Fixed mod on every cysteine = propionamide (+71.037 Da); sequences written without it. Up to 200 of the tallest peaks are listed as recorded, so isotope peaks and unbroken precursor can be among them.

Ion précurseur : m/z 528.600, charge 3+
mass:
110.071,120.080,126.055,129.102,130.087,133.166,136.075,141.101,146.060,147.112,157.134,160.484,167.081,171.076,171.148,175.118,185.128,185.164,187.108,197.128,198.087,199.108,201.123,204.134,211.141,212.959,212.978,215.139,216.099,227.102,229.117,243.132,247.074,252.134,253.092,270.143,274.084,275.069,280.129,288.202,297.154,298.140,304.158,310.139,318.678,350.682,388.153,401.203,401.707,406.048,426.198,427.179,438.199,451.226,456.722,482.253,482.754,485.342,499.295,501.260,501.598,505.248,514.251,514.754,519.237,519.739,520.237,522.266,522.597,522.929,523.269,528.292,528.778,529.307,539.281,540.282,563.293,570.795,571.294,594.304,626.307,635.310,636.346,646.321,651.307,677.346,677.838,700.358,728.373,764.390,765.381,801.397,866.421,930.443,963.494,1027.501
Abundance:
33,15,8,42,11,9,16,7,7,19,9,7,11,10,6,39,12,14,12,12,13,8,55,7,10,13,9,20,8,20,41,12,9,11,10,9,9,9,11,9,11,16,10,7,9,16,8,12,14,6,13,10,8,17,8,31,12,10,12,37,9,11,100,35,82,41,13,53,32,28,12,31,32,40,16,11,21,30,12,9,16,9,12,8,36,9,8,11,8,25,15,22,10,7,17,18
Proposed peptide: QSVELPETHQM[Oxidation]LR (99%)
PTMs: oxidation on M11; Elemental formula: C66H110N20O23S; Calculated monoisotopic mass: 1582.7773 Da; Bonds covered: 11 of 12; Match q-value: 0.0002; Source protein: Short-chain specific acyl-CoA dehydrogenase, mitochondrial (ACADS, Q3ZBF6); Location: 30-42; Precursor neutral mass: 1582.778 Da
Peak labels: [(514.251, "y8^2"), (175.118, "y1"), (514.754, "y8^2+i"), (110.071, "immonium H"), (482.253, "y8-CH4SO^2"), (570.795, "y9^2"), (801.397, "y6"), (563.293, "y4"), (1027.501, "y8"), (963.494, "y8-CH4SO"), (539.281, "b5-H2O"), (626.307, "y10-H2O^2"), (298.140, "b3-NH3"), (350.682, "y5^2"), (765.381, "b7-H2O"), (198.087, "b2-H2O"), (426.198, "b4-H2O"), (401.203, "y6^2"), (482.754, "y8-CH4SO^2+i"), (636.346, "b6-H2O"), (499.295, "y4-CH4SO"), (571.294, "y9^2+i"), (700.358, "y5"), (540.282, "b5-H2O+i"), (505.248, "y8-H2O^2"), (297.154, "b3-H2O"), (427.179, "b4-NH3"), (866.421, "b8-H2O"), (635.310, "y10^2"), (288.202, "y2"), (728.373, "y12^2"), (216.099, "b2"), (456.722, "y7-H2O^2"), (930.443, "y7")]

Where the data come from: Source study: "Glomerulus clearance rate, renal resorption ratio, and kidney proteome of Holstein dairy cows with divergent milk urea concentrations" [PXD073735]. Species: Bos taurus. Digestion was done with trypsin. Acquisition was done on Q Exactive HF.